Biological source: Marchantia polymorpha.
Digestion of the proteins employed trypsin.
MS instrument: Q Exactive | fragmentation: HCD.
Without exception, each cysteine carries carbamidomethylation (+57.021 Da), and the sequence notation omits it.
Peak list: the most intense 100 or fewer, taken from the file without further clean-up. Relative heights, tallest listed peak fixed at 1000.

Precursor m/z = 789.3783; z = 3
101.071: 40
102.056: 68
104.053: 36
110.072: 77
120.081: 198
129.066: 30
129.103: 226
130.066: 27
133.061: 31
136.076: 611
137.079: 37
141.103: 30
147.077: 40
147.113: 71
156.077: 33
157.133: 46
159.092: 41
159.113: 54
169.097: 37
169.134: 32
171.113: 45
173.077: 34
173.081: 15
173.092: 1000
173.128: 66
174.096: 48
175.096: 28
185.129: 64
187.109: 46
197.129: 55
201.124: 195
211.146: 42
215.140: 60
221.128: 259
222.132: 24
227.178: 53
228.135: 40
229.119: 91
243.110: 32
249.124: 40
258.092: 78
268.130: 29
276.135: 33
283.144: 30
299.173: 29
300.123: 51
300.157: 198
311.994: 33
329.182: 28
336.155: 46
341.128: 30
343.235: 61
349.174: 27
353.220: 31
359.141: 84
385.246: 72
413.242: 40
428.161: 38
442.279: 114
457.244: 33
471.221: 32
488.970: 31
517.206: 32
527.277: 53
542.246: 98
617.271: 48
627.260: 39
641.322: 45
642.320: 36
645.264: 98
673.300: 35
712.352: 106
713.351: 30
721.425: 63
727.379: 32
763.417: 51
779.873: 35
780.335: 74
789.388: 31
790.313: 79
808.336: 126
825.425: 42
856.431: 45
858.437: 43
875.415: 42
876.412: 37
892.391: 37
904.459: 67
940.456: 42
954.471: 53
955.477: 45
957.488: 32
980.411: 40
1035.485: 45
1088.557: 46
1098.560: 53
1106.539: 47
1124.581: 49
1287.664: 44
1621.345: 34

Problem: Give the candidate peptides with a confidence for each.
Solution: IADIPSDLEVAYVPCTSAGAYPG (confidence 0.99)

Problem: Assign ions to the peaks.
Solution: y2 173.092, y3 336.155, y10 980.411, b2 185.129, b3 300.157, b4 413.242, b7 712.352, b8 825.425, b9 954.471, b11 1124.581, b12 1287.664, a2 157.133, a4 385.246, internal PCT-H2O 341.128, internal PCT 359.141, internal PCTSA 517.206, internal PSDLE 542.246, immonium E 102.056, immonium Y 136.076, immonium Y M+1 137.079, y2 M+1 174.096, b7 M+1 713.351, b9 M+1 955.477

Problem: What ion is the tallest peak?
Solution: Peak m/z 173.092 -> y2: the last 2 residues (PG), charge 1+.

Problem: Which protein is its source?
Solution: DNA-directed RNA polymerase subunit beta (AXG93_3096s1200, A0A176W9L9), residues 611 to 633; it is shared, with other genes numbering 1.